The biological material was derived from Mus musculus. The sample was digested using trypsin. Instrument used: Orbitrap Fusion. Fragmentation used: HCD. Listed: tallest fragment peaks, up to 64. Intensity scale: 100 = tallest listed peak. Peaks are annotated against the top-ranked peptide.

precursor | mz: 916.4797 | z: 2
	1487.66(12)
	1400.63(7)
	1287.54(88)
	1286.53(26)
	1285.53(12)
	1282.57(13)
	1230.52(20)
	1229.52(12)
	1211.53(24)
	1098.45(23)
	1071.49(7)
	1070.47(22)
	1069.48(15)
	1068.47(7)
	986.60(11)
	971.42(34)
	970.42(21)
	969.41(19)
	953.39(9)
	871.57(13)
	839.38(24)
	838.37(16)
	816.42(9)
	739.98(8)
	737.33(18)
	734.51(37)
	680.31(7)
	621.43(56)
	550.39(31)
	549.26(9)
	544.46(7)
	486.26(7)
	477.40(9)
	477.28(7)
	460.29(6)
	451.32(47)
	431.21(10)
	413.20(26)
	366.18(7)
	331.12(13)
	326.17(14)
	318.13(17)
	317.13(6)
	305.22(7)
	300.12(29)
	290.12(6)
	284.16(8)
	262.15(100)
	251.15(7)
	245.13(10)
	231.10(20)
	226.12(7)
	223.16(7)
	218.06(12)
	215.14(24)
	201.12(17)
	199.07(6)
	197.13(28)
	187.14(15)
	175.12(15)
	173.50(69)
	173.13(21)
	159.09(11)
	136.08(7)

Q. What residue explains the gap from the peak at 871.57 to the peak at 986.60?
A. The separation is 115.03, consistent with aspartate (D) at residue mass 115.03.

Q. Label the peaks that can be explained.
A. 451.32 is y(1); 550.39 is y(2); 621.43 is y(3); 734.51 is y(4); 871.57 is y(5); 986.60 is y(6); 816.42 is y(11)(2+); 201.12 is b(2); 1098.45 is b(9); 1211.53 is b(10); 1282.57 is b(11); 284.16 is b(3)-H2O; 173.13 is a(2); 331.12 is internal TND; 366.18 is internal DHL; 159.09 is immonium W; 305.22 is tag ion

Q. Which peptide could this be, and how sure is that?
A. SLTNDWEDHLAVK(+304.21)
Match confidence: near certain